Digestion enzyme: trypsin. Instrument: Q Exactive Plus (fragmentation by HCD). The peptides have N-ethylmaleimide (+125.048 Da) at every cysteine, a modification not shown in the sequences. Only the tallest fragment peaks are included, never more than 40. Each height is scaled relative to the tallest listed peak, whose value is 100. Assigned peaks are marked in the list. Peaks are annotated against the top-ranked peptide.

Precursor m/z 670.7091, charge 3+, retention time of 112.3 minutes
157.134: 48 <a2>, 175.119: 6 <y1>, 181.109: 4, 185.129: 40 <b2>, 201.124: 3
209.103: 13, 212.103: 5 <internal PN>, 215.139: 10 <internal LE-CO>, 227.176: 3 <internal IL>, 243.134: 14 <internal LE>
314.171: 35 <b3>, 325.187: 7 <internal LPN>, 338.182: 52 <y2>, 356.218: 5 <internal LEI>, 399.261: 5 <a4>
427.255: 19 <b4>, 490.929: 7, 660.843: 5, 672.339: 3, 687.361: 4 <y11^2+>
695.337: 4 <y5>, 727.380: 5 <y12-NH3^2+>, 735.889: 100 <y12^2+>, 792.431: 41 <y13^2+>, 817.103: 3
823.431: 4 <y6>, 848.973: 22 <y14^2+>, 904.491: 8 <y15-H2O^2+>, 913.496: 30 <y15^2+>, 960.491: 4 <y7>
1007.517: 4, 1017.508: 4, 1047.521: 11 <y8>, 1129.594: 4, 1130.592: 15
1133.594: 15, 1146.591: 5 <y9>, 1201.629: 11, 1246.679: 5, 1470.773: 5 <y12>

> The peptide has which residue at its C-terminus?
It is arginine (R).

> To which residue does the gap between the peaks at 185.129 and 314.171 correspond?
Subtraction gives 129.042, which matches the residue mass of glutamate (E) (129.043).

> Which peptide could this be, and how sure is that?
ALEILPNLVSHKIEDYR
Posterior probability: 99%

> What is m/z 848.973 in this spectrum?
The annotation at m/z 848.973 is y14^2+, which stands for the last 14 residues (ILPNLVSHKIEDYR), charge 2+.

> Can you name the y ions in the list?
y1, y2, y5, y6, y7, y8, y9, y11, y12, y13, y14 and y15.